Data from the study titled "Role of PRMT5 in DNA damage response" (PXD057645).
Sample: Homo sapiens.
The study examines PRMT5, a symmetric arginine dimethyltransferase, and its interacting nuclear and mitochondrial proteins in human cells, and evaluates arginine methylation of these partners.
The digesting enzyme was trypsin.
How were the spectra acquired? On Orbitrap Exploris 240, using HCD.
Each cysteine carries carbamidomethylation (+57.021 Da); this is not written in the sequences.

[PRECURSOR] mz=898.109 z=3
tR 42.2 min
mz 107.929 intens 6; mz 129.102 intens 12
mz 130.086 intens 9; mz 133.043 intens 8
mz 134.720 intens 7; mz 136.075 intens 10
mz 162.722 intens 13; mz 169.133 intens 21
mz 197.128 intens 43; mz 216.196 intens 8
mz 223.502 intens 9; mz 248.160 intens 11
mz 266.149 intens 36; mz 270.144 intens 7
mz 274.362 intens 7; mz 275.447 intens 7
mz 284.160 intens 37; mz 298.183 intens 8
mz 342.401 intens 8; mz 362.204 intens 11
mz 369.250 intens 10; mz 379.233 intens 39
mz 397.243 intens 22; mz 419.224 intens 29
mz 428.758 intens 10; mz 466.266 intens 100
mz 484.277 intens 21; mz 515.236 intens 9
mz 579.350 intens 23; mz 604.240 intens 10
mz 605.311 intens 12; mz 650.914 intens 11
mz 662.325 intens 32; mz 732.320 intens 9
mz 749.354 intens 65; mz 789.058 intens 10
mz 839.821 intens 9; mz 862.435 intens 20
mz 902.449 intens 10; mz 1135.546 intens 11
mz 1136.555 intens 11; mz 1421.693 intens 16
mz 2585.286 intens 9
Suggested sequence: (+26)-VASISLPTSCASAGTQCLISGWGNTK
Est. probability: 90%
Modifications: an acetaldehyde adduct on the N-terminus; Matched intensity: 80%; Source protein: Serine protease 1 (PRSS1, P00760); Protein positions: 123-148; Taxon: Bos taurus; Observed mass: 2691.305 Da
Peak annotations:
b(5)-H2O: 466.266
y(7): 749.354
b(2): 197.128
b(4)-H2O: 379.233
b(3): 284.160
b(3)-H2O: 266.149
y(6): 662.325
y(4): 419.224
b(6)-H2O: 579.350
b(4): 397.243
a(2): 169.133
b(5): 484.277
y(8): 862.435
y(13): 1421.693
y(1)-H2O: 129.102
y(5): 605.311
y(10) isotope: 1136.555
y(3): 362.204
y(2): 248.160
y(10): 1135.546
a(4): 369.250
int. PTSCAS: 604.240
y(7)-NH3: 732.320
y(1)-NH3: 130.086
Imm-C(cam): 133.043